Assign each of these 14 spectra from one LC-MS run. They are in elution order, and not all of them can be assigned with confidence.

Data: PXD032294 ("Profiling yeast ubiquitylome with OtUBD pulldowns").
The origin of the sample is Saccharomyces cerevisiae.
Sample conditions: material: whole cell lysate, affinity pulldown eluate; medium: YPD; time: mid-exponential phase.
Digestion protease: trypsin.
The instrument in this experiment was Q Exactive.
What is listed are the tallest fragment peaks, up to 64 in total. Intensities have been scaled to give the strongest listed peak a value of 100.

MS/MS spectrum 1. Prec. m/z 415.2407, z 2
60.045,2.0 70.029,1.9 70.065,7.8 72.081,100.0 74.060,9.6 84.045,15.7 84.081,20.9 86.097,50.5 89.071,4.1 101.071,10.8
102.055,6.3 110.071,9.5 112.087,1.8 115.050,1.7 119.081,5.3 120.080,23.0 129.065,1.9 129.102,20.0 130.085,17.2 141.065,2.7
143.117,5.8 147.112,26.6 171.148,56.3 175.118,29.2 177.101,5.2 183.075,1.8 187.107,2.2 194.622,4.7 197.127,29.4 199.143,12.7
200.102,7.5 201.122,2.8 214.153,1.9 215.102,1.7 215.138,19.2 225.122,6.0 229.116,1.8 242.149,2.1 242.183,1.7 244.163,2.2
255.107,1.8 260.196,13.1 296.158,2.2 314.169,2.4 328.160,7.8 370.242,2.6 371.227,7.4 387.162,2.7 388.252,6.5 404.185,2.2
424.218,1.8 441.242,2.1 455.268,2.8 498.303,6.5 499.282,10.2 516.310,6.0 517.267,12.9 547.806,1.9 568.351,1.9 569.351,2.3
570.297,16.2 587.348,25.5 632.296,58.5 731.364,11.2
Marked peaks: 147.112 = y1, 260.196 = y2, 388.252 = y3, 516.310 = y4, 587.348 = y5, 314.169 = b3, 129.102 = y1-H2O, 130.085 = y1-NH3, 242.183 = y2-H2O, 370.242 = y3-H2O, 371.227 = y3-NH3, 498.303 = y4-H2O, 499.282 = y4-NH3, 225.122 = b2-H2O, 296.158 = b3-H2O, 424.218 = b4-H2O, 102.055 = a1, 215.138 = a2, 328.160 = internal-AQQ, 441.242 = internal-LAQQ, 84.045 = E-H2O immonium, 84.081 = K-NH3 immonium, 86.097 = L/I immonium, 101.071 = Q immonium
Ranking: {"ELAQQIK": "95%"}
PTMs: none; Molecular formula: C36H64N10O12; Share of listed intensity explained: 39%; From protein: ATP-dependent rRNA helicase RRP3 (RRP3, P38712); Residues: 160-166; Species: Saccharomyces cerevisiae
Likely interfering peptide: VVDINDR [z=2] - 175.118 = y1, 199.143 = b2, 404.185 = y3, 517.267 = y4, 632.296 = y5, 731.364 = y6

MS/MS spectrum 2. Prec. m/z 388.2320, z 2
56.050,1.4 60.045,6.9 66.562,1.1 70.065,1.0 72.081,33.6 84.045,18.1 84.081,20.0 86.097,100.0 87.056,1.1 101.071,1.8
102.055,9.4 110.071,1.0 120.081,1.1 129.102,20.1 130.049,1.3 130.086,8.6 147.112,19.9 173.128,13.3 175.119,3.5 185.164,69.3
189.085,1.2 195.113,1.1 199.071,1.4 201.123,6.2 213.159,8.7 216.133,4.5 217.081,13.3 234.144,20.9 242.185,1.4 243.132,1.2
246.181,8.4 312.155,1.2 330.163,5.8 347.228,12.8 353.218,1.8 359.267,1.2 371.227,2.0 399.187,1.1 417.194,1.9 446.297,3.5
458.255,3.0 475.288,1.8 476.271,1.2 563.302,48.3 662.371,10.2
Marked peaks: 147.112 = y1, 234.144 = y2, 347.228 = y3, 476.271 = y4, 563.302 = y5, 662.371 = y6, 213.159 = b2, 129.102 = y1-H2O, 130.086 = y1-NH3, 216.133 = y2-H2O, 458.255 = y4-H2O, 185.164 = a2, 173.128 = internal-LS-CO, 189.085 = internal-SE-CO, 199.071 = internal-SE-H2O, 201.123 = internal-LS, 217.081 = internal-SE, 243.132 = internal-EL, 312.155 = internal-SEL-H2O, 330.163 = internal-SEL, 417.194 = internal-SELS, 60.045 = S immonium, 72.081 = V immonium, 84.045 = E-H2O immonium, 84.081 = K-NH3 immonium, 86.097 = L/I immonium, 102.055 = E immonium
Ranking: {"LVSELSK": "98%"}
PTMs: none; Molecular formula: C34H62N8O12; Share of listed intensity explained: 93%; From protein: eIF-2-alpha kinase activator GCN1 (GCN1, P33892); Residues: 823-829; Species: Saccharomyces cerevisiae

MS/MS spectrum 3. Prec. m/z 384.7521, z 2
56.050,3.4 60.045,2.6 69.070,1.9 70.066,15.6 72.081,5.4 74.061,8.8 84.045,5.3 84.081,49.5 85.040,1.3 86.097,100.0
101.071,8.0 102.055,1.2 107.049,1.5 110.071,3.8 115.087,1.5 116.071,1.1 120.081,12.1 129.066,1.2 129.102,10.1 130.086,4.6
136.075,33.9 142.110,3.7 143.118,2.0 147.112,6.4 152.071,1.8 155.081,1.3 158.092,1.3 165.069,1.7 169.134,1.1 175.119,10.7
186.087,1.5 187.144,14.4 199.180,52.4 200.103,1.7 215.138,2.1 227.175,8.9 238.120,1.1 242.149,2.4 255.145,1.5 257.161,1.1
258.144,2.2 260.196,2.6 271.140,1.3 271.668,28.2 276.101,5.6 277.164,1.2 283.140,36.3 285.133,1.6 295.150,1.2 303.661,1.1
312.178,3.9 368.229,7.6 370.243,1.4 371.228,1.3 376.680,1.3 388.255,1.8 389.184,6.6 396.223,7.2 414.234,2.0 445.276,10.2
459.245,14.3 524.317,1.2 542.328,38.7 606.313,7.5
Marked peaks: 147.112 = y1, 260.196 = y2, 388.255 = y3, 445.276 = y4, 542.328 = y5, 271.668 = y5²⁺, 227.175 = b2, 129.102 = y1-H2O, 130.086 = y1-NH3, 370.243 = y3-H2O, 371.228 = y3-NH3, 199.180 = a2, 155.081 = internal-PG, 158.092 = internal-GQ-CO, 186.087 = internal-GQ, 242.149 = internal-QI, 283.140 = internal-PGQ, 396.223 = internal-IPGQ, 70.066 = P immonium, 84.045 = Q-NH3 immonium, 84.081 = K-NH3 immonium, 86.097 = L/I immonium, 101.071 = Q immonium
Ranking: {"LIPGQIK": "85%", "something unlisted": "15%"}
PTMs: none; Molecular formula: C36H65N9O9; Share of listed intensity explained: 69%; From protein: Glutamine--fructose-6-phosphate aminotransferase [isomerizing] (GFA1, P14742); Residues: 543-549; Species: Saccharomyces cerevisiae

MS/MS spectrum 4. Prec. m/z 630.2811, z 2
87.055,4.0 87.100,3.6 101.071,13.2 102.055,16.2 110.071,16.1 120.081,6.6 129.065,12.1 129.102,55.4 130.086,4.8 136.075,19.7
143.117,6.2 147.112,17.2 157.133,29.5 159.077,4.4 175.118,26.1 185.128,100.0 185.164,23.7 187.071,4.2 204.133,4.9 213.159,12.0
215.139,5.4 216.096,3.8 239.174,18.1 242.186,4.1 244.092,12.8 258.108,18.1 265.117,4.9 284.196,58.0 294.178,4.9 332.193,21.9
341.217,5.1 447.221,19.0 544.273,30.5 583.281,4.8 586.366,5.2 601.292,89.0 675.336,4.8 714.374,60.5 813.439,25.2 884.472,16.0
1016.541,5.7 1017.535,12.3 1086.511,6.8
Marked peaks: none made
Ranking: unknown

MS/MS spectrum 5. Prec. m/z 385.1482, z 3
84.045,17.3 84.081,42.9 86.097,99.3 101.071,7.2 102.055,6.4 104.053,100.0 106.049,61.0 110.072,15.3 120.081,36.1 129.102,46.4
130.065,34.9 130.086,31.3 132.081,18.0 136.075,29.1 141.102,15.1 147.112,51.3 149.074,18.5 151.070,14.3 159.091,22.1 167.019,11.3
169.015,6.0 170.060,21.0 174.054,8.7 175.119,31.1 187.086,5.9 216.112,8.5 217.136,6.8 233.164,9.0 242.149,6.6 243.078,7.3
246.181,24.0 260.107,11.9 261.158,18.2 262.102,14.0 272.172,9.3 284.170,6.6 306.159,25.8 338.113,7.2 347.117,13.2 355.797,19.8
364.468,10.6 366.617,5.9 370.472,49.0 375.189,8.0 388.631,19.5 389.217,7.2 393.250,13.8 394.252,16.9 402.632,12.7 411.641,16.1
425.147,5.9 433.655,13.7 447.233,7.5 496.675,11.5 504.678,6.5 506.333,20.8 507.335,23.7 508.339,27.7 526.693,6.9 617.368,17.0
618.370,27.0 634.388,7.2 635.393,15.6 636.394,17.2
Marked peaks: none made
Ranking: no reliable match

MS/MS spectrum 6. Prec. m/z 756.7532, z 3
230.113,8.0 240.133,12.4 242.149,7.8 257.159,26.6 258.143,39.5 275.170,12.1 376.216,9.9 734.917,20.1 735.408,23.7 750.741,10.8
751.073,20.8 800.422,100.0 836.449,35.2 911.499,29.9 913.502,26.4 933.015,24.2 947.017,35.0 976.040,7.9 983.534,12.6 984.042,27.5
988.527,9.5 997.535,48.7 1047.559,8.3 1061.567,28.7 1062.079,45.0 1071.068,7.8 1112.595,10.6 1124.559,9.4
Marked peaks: none made
Ranking: no peptide assigned

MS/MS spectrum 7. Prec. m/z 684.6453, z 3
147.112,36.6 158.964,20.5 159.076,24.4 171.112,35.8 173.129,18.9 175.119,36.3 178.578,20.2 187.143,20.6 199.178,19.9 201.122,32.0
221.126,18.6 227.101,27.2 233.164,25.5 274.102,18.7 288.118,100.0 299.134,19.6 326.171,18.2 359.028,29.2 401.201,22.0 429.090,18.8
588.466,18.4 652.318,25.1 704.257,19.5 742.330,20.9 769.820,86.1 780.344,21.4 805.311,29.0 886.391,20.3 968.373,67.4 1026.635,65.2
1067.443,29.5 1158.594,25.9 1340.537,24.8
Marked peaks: none made
Ranking: unassigned

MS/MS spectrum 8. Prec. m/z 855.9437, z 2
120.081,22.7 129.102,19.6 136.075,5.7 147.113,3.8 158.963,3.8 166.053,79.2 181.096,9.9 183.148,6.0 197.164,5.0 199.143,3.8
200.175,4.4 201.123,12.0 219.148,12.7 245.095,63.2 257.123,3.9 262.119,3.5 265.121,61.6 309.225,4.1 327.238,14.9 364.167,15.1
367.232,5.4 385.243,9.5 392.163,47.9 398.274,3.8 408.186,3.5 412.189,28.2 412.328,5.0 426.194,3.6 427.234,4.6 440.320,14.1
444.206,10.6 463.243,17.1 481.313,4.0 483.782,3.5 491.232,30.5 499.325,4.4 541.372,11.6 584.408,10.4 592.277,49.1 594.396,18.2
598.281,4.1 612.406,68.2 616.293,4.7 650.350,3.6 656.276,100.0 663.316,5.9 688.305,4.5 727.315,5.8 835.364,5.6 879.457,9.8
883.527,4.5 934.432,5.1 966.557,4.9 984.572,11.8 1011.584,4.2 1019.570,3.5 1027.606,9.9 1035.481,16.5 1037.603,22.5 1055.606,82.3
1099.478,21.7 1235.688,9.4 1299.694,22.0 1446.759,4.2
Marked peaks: none made
Ranking: unassigned

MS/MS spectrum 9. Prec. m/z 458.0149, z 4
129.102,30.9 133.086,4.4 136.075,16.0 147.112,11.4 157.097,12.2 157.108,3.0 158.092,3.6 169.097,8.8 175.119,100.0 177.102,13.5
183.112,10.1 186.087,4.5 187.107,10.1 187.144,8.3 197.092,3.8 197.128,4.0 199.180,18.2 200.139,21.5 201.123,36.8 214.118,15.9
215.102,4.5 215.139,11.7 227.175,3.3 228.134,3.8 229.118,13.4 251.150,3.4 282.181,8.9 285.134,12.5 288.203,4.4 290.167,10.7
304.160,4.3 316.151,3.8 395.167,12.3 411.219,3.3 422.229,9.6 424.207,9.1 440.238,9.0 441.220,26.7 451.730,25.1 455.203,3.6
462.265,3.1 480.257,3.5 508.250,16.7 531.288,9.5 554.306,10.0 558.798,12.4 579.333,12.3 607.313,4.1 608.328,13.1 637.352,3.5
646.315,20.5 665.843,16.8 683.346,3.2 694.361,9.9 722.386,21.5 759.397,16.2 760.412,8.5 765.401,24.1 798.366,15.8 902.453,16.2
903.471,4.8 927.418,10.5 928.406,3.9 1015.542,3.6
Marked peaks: none made
Ranking: not identified
Several fragments fit a peptide of similar m/z: AEHGLVGQLEDELHER [z=4] - 175.119 = y1, 304.160 = y2, 395.167 = b4, 441.220 = y3, 508.250 = b5, 554.306 = y4, 683.346 = y5, 927.418 = y7

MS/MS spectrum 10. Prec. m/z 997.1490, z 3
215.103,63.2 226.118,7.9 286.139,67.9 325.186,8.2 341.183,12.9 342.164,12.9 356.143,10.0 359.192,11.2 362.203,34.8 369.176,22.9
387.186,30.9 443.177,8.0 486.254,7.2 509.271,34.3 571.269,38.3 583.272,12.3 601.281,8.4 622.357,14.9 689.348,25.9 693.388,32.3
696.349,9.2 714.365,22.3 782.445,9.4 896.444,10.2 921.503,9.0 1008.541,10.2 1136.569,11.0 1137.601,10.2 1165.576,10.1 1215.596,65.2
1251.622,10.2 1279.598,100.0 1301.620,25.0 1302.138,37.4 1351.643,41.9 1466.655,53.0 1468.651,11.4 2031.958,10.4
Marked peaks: none made
Ranking: unknown

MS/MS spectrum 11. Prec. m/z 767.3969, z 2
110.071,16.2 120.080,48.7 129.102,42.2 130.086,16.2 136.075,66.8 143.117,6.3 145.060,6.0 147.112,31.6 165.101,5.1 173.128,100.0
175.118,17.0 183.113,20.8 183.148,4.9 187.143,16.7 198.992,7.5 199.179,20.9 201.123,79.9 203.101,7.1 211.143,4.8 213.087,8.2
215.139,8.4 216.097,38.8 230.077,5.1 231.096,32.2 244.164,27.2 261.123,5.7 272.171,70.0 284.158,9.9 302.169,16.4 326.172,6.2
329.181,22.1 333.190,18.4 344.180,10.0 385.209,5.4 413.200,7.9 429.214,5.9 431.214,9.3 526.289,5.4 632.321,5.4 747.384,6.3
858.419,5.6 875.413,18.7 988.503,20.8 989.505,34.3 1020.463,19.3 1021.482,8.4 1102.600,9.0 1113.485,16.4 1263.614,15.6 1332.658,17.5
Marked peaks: none made
Ranking: unassigned

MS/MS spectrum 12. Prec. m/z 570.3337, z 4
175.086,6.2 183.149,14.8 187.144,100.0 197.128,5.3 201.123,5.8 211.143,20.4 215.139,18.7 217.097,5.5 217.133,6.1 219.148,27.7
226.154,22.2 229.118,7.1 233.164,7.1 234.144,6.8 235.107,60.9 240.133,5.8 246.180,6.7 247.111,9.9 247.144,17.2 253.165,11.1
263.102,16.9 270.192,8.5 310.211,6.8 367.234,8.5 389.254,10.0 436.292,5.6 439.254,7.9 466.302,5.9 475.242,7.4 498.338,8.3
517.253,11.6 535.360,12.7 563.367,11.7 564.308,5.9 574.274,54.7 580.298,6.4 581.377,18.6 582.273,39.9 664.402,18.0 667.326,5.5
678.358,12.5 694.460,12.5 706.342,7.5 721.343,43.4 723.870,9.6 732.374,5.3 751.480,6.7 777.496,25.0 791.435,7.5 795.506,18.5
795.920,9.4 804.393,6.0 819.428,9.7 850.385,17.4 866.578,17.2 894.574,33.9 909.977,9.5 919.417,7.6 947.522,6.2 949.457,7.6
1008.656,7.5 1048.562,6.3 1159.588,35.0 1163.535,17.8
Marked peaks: none made
Ranking: unknown

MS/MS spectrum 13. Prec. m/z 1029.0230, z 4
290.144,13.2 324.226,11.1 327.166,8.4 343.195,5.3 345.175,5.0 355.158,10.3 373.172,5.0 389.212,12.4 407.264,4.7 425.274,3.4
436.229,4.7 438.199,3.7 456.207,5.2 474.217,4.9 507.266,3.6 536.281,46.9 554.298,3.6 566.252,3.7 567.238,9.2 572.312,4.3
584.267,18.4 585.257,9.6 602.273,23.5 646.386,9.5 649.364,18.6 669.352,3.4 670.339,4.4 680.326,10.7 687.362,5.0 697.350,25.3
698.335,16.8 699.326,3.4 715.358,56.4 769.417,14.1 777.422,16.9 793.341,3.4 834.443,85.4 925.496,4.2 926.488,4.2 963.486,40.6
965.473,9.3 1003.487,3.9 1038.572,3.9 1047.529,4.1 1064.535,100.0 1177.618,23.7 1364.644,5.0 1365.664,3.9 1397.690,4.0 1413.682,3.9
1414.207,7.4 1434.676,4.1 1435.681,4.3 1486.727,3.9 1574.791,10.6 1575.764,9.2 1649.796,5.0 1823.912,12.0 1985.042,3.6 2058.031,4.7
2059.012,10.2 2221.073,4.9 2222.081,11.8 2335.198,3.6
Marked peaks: none made
Ranking: no peptide assigned

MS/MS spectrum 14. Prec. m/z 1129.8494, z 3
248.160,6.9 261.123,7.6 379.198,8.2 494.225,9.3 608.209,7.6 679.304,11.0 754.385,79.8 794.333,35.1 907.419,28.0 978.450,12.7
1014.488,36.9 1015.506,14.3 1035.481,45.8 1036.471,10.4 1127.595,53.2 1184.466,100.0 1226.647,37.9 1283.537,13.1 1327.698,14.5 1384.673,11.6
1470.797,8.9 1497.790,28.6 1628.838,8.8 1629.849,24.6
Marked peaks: none made
Ranking: no peptide assigned